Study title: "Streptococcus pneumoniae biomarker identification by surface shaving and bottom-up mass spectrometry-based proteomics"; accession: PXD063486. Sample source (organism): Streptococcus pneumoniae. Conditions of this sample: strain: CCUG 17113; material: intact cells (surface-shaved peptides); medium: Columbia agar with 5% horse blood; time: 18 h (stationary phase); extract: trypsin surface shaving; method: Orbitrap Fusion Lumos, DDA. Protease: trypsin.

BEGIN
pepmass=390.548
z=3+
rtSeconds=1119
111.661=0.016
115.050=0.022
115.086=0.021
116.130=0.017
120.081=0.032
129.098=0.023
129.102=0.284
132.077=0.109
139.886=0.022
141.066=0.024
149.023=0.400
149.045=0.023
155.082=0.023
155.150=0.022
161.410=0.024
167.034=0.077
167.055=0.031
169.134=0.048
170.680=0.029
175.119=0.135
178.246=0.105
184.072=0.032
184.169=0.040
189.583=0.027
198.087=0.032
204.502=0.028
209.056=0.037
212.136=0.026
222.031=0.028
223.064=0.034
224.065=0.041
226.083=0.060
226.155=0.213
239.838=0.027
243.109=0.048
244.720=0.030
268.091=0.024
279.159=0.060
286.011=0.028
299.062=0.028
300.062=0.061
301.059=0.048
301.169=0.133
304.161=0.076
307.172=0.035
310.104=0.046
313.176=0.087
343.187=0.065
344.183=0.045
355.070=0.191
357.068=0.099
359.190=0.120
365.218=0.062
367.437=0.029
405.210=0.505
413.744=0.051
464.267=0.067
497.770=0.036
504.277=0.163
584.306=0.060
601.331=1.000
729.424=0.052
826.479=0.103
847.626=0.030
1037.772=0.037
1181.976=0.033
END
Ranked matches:
1. NQTPKPVTER | 99%
Mods: none
Molecular formula: C49H84N16O17
Matched intensity: 49%
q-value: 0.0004
Fragment matches: 601.331 [y(5)]; 405.210 [y(3)]; 226.155 [PK internal]; 504.277 [y(4)]; 175.119 [y(1)]; 301.169 [y(5) 2+]; 826.479 [y(7)]; 304.161 [y(2)]; 464.267 [y(8) 2+]; 365.218 [y(6) 2+]; 584.306 [y(5)-NH3]; 226.083 [b(2)-NH3]; 729.424 [y(6)]; 413.744 [y(7) 2+]; 243.109 [b(2)]